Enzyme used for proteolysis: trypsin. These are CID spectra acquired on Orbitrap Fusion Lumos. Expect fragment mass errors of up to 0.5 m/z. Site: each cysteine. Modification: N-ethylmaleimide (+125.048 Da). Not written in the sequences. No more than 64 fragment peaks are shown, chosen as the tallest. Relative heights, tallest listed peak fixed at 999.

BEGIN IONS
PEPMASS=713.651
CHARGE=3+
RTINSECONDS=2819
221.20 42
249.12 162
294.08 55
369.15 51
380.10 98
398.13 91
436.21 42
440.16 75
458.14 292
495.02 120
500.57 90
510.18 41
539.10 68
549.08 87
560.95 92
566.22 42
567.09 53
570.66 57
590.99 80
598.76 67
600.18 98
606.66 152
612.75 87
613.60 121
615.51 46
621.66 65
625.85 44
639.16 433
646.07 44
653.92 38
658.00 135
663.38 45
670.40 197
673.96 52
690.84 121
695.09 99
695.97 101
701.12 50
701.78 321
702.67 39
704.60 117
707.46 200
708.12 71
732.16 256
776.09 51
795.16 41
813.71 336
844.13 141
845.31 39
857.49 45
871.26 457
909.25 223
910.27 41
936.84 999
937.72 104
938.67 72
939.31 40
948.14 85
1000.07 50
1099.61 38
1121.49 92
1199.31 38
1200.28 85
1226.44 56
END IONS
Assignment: EHMDYWRPDNPGAYYPK
Confidence: confident, 99%
PTMs: none; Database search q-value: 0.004; Order taken from the database: E1-H2, P8-D9, N10-K17
Ion assignments: b2-H2O (249.12), b3-H2O (380.10), b3 (398.13), b9-H2O^2 (606.66), y11^2 (639.16), y12^2 (732.16), y13^2 (813.71), y14^2 (871.26), y8 (909.25), y8 13C (910.27), y15^2 (936.84), y10 (1121.49)